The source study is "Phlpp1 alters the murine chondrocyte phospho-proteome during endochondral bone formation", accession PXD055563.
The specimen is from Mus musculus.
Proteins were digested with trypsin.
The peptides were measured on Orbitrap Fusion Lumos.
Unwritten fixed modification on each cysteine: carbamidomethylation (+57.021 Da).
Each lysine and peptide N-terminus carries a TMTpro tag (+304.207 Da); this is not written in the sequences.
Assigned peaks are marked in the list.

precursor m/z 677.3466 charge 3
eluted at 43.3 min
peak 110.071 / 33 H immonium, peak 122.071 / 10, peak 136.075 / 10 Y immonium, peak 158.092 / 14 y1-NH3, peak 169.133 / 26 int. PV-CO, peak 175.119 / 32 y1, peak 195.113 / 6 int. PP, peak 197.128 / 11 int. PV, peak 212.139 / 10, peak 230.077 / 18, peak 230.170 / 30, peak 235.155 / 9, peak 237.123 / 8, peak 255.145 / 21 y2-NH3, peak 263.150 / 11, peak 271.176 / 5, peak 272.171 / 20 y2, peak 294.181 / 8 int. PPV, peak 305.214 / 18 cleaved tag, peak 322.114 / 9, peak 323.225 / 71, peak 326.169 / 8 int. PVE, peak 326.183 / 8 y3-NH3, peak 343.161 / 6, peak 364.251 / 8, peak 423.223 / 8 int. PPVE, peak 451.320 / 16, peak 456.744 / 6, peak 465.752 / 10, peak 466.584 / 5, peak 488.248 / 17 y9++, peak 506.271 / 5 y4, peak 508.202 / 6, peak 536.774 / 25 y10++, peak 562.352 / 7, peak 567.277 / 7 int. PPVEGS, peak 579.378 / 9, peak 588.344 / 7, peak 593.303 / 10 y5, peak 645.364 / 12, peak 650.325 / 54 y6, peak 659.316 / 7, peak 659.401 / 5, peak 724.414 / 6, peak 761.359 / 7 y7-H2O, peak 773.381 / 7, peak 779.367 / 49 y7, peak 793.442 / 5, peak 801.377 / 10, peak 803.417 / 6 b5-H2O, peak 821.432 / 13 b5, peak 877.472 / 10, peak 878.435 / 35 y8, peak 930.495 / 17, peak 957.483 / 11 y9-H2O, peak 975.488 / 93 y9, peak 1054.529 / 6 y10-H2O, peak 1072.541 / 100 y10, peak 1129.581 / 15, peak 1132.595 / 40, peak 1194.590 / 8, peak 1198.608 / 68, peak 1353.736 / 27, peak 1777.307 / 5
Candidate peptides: {"NDISSHPPVEGSYAPR": 0.99}
Chemical formula: C82[13C]7H137N23[15N]2O29
Intensity explained: 57%
Backbone bonds with an ion: 10 of 15
Protein match: Staphylococcal nuclease domain-containing protein 1 (Snd1, Q78PY7)
Taxon: Mus musculus
Observed mass: 2029.018 Da